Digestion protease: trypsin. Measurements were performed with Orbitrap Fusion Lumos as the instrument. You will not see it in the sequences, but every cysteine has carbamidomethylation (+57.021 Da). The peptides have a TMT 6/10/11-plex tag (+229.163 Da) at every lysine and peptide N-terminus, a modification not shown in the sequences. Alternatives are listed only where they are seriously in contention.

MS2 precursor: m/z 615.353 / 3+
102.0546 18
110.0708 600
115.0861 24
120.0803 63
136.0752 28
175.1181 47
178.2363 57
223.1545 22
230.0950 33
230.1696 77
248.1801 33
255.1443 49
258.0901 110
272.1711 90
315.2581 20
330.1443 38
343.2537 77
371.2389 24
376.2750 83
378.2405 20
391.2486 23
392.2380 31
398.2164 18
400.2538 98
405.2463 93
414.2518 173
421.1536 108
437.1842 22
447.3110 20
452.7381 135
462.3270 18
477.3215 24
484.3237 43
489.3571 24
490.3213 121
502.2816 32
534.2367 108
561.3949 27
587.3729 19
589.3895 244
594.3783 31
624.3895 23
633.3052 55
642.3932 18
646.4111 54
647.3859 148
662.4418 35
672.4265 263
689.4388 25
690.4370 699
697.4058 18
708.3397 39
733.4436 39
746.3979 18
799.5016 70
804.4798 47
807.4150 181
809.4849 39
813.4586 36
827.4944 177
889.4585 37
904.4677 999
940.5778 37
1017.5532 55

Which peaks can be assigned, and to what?
y1 (175.1181), y2 (272.1711), y3 (371.2389), y4 (484.3237), y5 (647.3859), y6 (807.4150), y7 (904.4677), y7^2 (452.7381), y8 (1017.5532), b1 (343.2537), b2 (490.3213), b3 (589.3895), b4 (690.4370), b5 (827.4944), b5^2 (414.2518), b6 (940.5778), y2-NH3 (255.1443), b4-H2O (672.4265), b5-H2O (809.4849), b5-H2O^2 (405.2463), a1 (315.2581), a2 (462.3270), a3 (561.3949), a4 (662.4418), a5 (799.5016), PC-CO internal (230.0950), PC internal (258.0901), PCY internal (421.1536), CYL internal (437.1842), IPCY internal (534.2367), PCYLV internal (633.3052), imm. H (110.0708), imm. F (120.0803), imm. Y (136.0752), tag ion (230.1696)

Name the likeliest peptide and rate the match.
LFVTHIPCYLVPR (prob. 0.99)

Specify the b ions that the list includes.
b1, b2, b3, b4, b5 and b6.

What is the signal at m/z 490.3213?
For m/z 490.3213, the assignment is b2: the first 2 residues (LF), charge 1+.

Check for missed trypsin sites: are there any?
There are none.